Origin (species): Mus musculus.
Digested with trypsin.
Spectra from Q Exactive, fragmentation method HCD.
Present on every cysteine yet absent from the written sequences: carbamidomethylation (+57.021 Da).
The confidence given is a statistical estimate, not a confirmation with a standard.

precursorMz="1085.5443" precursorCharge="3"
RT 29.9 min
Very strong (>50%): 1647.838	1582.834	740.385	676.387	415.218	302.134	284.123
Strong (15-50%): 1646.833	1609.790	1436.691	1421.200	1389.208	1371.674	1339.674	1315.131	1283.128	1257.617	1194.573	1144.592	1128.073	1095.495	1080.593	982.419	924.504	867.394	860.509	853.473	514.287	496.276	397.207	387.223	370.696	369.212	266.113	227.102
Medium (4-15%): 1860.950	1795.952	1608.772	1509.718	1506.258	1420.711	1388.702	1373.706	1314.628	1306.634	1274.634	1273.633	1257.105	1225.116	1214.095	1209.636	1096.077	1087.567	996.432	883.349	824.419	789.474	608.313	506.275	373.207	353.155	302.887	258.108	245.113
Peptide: (ac)-TTGIVLDSGDGVTHNVPIYEGYALPHAIM(ox)R
Confidence: very likely, 85%
PTMs: acetylation on the N-terminus and oxidation on M29
Formula: C144H224N38O46S
Monoisotopic mass: 3253.6078 Da
Explained intensity: 74%
Backbone bonds with an ion: 17 of 29
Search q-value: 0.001
Neutral mass: 3253.611 Da
Order not shown by the fragments: T1-T2, S8-N15, P17-I18, A27-R30
Peak labels: 227.102 = b2-H2O+ | 245.113 = b2+ | 284.123 = b3-H2O+ | 302.134 = b3+ | 353.155 = internal THN | 370.696 = y6++ | 387.223 = a4+ | 397.207 = b4-H2O+ | 415.218 = b4+ | 496.276 = b5-H2O+ | 506.275 = y4+ | 514.287 = b5+ | 676.387 = y6-CH4SO+ | 740.385 = y6+ | 789.474 = y7-CH4SO+ | 853.473 = y7+ | 860.509 = y8-CH4SO+ | 924.504 = y8+ | 1080.593 = y10-CH4SO+ | 1087.567 = y9+ | 1144.592 = y10+ | 1209.636 = y11-CH4SO+ | 1225.116 = y23-CH4SO++ | 1257.105 = y23++ | 1257.617 = y23++ isotope | 1273.633 = y11+ | 1274.634 = y11+ isotope | 1306.634 = b25++ | 1314.628 = y24++ | 1315.131 = y24++ isotope | 1388.702 = y26-CH4SO++ | 1389.208 = y26-CH4SO++ isotope | 1420.711 = y26++ | 1421.200 = y26++ isotope | 1436.691 = y12+ | 1509.718 = b15+ | 1582.834 = y14-CH4SO+ | 1608.772 = b16+ | 1646.833 = y14+ | 1647.838 = y14+ isotope | 1795.952 = y16-CH4SO+